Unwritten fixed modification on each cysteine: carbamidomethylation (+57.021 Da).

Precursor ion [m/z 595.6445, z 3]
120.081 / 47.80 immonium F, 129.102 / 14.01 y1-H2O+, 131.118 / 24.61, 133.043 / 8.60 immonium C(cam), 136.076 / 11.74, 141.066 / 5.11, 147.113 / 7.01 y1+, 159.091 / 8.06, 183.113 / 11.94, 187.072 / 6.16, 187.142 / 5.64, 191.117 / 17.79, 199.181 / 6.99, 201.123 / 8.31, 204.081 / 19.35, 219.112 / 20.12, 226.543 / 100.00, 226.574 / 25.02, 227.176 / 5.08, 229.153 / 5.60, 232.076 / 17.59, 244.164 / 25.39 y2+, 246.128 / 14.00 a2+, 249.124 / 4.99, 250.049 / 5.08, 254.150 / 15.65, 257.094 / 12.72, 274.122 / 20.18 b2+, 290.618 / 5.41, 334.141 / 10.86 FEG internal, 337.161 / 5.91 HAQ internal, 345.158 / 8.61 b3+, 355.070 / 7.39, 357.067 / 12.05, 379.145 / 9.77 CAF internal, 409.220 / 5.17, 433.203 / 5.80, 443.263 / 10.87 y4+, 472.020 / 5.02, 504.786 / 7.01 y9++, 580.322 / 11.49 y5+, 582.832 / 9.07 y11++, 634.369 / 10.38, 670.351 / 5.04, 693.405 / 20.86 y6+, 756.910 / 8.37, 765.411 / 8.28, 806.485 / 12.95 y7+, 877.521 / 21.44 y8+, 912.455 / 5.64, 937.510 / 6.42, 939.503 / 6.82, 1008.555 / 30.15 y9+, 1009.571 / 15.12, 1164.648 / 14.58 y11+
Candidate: ICAFEGVMALLHAQPK [99%]
Formula: C80H129N21O21S2 | Monoisotopic mass: 1783.9113 Da | Precursor mass error: +0.2 ppm | Bonds covered: 11 of 15 | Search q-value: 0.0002 | Taxon: Fervidobacterium changbaicum | Precursor neutral mass: 1783.912 Da | Stretches of unproven order: I1-C2, F4-E5, G6-V7, A13-Q14

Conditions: Sample origin: Fervidobacterium changbaicum. The sample: strain: CBS-1; genome: CP026721. Digest: trypsin. What were the spectra measured on? Orbitrap Exploris 480.